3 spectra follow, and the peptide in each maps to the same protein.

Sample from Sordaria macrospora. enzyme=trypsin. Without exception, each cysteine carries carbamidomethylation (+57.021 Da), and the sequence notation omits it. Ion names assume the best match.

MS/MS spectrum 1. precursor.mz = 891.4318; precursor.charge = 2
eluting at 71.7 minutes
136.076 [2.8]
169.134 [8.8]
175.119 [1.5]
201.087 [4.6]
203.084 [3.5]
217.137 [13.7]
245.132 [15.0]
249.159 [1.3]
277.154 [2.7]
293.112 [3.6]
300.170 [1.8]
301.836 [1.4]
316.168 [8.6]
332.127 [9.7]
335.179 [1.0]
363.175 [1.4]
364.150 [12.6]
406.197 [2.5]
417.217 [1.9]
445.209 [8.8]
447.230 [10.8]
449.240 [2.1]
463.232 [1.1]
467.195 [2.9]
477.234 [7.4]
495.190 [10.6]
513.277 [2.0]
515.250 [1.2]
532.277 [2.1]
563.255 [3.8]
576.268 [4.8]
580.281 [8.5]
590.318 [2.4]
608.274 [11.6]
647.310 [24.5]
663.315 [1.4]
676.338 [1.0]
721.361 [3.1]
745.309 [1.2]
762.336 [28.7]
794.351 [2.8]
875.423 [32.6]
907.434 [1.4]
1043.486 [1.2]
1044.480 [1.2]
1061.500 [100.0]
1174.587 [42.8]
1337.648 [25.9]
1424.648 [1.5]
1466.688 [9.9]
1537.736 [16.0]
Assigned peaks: {"y(1)": 175.119, "y(4)": 447.230, "y(5)": 576.268, "y(6)": 647.310, "y(7)": 762.336, "y(8)": 875.423, "y(9)": 1061.500, "y(10)": 1174.587, "y(11)": 1337.648, "y(12)": 1466.688, "y(13)": 1537.736, "b(2)": 245.132, "b(3)": 316.168, "b(4)": 445.209, "b(5)": 608.274, "b(6)": 721.361, "b(7)": 907.434, "y(7)-NH3": 745.309, "y(9)-H2O": 1043.486, "y(9)-NH3": 1044.480, "a(2)": 217.137, "a(4)": 417.217, "a(5)": 580.281, "int AE": 201.087, "int MA": 203.084, "int YI-CO": 249.159, "int YI": 277.154, "int EY": 293.112, "int IW": 300.170, "int MAE": 332.127, "int AEY": 364.150, "int EYI": 406.197, "int YIW": 463.232, "int AEYI": 477.234, "int MAEY": 495.190, "immonium Y": 136.076}
Best hit: IMAEYIWIDAEGNTR
Certainty: confident, 99%

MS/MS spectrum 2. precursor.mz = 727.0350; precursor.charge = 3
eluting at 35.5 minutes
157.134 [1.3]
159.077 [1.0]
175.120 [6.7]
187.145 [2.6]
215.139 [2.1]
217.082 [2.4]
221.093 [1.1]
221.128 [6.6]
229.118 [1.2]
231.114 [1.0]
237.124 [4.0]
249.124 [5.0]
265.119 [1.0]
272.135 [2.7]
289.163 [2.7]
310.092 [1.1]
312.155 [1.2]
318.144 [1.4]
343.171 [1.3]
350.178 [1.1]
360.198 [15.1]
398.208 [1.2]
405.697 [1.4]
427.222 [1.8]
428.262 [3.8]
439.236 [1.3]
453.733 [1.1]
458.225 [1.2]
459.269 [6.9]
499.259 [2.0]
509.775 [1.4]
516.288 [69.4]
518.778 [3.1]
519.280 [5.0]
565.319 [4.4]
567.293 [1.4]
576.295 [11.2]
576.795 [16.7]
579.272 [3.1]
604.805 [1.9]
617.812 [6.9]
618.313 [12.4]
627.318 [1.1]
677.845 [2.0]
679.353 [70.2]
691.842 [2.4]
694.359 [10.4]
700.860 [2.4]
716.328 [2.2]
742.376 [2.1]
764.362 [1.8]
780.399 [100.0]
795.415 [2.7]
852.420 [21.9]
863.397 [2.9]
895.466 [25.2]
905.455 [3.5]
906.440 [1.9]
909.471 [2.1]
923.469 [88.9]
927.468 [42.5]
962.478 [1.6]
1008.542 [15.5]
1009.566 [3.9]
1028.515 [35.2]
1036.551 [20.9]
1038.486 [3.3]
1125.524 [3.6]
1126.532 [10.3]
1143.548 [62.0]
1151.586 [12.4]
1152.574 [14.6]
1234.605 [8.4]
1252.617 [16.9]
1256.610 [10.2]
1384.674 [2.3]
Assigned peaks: {"y(1)": 175.120, "y(2)": 289.163, "y(3)": 360.198, "y(4)": 459.269, "y(5)": 516.288, "y(6)": 679.353, "y(7)": 780.399, "y(8)": 927.468, "y(9)": 1028.515, "y(10)": 1143.548, "y(11)": 1256.610, "y(13)": 1384.674, "b(2)": 215.139, "b(4)": 428.262, "b(5)": 565.319, "b(6)": 694.359, "b(7)": 795.415, "b(7)++": 398.208, "b(8)": 852.420, "b(9)": 923.469, "b(10)": 1036.551, "b(10)++": 518.778, "b(11)": 1151.586, "b(11)++": 576.295, "b(12)": 1252.617, "y(2)-NH3": 272.135, "y(3)-NH3": 343.171, "y(5)-NH3": 499.259, "y(8)-H2O": 909.471, "y(10)-H2O": 1125.524, "y(10)-NH3": 1126.532, "b(9)-H2O": 905.455, "b(9)-NH3": 906.440, "b(10)-H2O++": 509.775, "b(11)-H2O++": 567.293, "b(12)-H2O": 1234.605, "b(12)-H2O++": 617.812, "b(12)-NH3++": 618.313, "b(13)-NH3++": 691.842, "a(2)": 187.145, "int TG": 159.077, "int DT": 217.082, "int YG": 221.093, "int TF-CO": 221.128, "int ID": 229.118, "int TF-H2O": 231.114, "int TY-CO": 237.124, "int TF": 249.124, "int TY": 265.119}
Best hit: LTGRHETGAIDTFTYGVANR
Certainty: confident, 99%

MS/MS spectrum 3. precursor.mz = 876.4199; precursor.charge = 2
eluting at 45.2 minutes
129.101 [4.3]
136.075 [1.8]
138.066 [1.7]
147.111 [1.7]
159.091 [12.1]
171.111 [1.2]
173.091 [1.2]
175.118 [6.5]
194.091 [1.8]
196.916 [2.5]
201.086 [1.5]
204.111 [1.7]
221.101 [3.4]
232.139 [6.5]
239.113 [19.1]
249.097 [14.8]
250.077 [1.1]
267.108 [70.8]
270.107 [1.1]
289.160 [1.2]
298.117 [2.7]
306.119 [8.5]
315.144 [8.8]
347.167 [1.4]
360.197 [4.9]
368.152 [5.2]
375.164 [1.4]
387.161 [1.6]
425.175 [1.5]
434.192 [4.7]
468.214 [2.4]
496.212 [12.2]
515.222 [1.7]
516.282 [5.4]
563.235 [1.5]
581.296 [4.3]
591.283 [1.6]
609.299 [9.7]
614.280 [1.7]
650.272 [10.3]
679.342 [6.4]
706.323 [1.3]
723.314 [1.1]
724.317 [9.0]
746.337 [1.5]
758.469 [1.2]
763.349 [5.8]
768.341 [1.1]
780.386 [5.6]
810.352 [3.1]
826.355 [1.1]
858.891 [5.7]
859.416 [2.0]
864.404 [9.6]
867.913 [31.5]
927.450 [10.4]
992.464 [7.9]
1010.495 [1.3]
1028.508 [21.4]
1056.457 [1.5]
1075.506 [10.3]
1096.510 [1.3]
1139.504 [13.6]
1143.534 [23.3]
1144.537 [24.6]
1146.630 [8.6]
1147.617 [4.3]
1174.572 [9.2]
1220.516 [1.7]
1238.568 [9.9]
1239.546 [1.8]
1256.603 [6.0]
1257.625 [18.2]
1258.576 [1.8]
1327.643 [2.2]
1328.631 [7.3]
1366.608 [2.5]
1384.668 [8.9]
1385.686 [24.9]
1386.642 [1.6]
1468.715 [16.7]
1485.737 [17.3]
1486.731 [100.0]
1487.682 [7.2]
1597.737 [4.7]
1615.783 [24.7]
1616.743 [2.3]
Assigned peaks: {"y(1)": 175.118, "y(2)": 289.160, "y(3)": 360.197, "y(5)": 516.282, "y(6)": 679.342, "y(7)": 780.386, "y(8)": 927.450, "y(9)": 1028.508, "y(10)": 1143.534, "y(11)": 1256.603, "y(12)": 1327.643, "y(13)": 1384.668, "y(14)": 1485.737, "b(2)": 267.108, "b(3)": 368.152, "b(4)": 425.175, "b(5)": 496.212, "b(6)": 609.299, "b(7)": 724.317, "y(9)-H2O": 1010.495, "y(14)-NH3": 1468.715, "y(15)-NH3": 1597.737, "b(2)-H2O": 249.097, "b(6)-H2O": 591.283, "b(7)-H2O": 706.323, "a(2)": 239.113, "a(5)": 468.214, "a(6)": 581.296, "parent-NH3++": 867.913, "int VA": 171.111, "immonium Y": 136.075, "y(10) isotope": 1144.537}
Best hit: HETGAIDTFTYGVANR
Certainty: confident, 99%

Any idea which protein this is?
Glutamine synthetase (SMACR_09041, A0A8S8ZJC2).

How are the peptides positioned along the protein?
IMAEYIWIDAEGNTR (27-41), LTGRHETGAIDTFTYGVANR (299-318), HETGAIDTFTYGVANR (303-318).

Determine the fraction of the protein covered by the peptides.
covered=35; length=368 residues; coverage=10%